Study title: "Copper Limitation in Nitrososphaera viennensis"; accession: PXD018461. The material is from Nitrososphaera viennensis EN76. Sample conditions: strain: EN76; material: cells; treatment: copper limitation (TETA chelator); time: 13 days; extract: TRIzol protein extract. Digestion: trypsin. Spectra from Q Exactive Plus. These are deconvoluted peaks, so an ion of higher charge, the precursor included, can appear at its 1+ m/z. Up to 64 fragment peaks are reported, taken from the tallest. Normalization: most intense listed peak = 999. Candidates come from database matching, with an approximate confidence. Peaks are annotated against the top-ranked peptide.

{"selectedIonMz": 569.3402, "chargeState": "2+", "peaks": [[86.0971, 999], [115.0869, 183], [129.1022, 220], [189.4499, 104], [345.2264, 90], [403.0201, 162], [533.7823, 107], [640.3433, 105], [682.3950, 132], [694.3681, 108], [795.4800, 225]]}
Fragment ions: 86.0971 = imm L/I, 129.1022 = y1-H2O, 682.3950 = y5
Top candidate: KDIVEHIRK
ID confidence: 60%
Next best: something unlisted (confidence 40%)